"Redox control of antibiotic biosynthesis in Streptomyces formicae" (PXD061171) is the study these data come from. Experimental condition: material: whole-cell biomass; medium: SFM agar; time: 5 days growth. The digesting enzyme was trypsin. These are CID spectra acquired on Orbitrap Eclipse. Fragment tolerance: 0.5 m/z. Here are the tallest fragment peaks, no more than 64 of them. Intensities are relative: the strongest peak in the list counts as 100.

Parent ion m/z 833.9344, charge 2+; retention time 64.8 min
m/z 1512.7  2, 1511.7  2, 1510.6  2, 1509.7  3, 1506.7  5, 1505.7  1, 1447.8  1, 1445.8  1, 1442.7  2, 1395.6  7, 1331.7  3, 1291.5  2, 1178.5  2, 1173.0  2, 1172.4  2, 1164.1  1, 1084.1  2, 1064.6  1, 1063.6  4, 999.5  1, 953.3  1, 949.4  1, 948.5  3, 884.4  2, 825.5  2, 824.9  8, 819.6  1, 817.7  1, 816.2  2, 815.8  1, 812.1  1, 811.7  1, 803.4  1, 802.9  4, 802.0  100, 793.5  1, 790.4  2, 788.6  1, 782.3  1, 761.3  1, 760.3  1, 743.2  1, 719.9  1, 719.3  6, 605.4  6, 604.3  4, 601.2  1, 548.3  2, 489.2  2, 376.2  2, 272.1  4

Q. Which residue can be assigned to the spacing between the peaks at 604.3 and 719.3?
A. Taking the difference yields 115.0, in agreement with aspartate (D), residue mass 115.0.

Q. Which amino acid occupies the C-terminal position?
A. Arginine, written R.

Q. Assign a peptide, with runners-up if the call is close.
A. [TMTpro]-AIDDISM[Oxidation]TVEPR, 99%

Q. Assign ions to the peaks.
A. [(272.1, "y2"), (948.5, "y8"), (1063.6, "y9"), (376.2, "b1"), (604.3, "b3"), (719.3, "b4"), (1395.6, "b10"), (824.9, "p-H2O^2"), (949.4, "y8 M+1"), (1064.6, "y9 M+1")]

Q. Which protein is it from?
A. Phosphate transport ATP-binding protein PstB (KY5_3812, A0A291QAK4), residues 19 to 30.